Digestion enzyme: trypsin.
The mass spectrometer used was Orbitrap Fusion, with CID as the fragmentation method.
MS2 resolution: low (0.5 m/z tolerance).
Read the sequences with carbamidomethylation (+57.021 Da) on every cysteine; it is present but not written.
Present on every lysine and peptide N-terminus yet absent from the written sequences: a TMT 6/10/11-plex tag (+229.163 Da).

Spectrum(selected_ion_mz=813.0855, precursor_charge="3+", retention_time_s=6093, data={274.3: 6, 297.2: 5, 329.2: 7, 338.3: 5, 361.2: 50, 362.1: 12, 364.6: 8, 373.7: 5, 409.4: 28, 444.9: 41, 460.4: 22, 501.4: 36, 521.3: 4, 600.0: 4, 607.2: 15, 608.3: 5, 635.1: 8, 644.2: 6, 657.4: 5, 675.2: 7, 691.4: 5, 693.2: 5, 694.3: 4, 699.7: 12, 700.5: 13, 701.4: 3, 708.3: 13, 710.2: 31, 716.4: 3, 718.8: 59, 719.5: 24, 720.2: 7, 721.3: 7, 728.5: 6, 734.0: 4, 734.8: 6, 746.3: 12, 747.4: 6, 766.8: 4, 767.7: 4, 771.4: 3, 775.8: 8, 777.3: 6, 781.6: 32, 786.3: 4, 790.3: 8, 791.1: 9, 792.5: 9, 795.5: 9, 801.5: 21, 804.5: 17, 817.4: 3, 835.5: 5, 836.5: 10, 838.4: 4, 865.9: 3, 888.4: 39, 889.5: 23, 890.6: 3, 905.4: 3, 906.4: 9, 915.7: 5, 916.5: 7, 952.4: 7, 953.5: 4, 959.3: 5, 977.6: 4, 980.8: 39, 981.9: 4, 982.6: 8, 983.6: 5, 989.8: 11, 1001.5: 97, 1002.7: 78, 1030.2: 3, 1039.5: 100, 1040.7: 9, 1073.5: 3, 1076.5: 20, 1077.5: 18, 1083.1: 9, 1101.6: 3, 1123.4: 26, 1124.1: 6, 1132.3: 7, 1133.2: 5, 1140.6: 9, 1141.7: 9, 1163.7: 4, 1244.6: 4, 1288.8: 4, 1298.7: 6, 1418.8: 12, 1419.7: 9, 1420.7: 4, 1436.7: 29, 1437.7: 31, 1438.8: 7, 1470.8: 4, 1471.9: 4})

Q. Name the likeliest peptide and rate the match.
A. GATESAAALPAQTSDETFVSVR (confidence 0.99)

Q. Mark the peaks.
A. {"274.3": "y2+", "361.2": "y3+", "362.1": "y3+ isotope", "409.4": "b7++", "444.9": "b8++", "460.4": "y4+", "501.4": "b9++", "607.2": "y5+", "608.3": "y5+ isotope", "657.4": "b5-H2O+", "675.2": "b5+", "699.7": "b13++", "708.3": "y6+", "718.8": "y13++", "746.3": "b6+", "747.4": "b6+ isotope", "817.4": "b7+", "888.4": "b8+", "889.5": "b8+ isotope", "952.4": "y8+", "953.5": "y8+ isotope", "989.8": "b18++ or y19++", "1001.5": "b9+", "1039.5": "y9+", "1040.7": "y20++", "1123.4": "y10-NH3+ or b21-H2O++", "1140.6": "y10+", "1436.7": "y13+", "1437.7": "y13+ isotope"}

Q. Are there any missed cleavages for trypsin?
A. No.

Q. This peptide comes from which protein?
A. Multidrug resistance-associated protein (PAPYR_4695, A0ABQ8URN4), residues 447 to 468.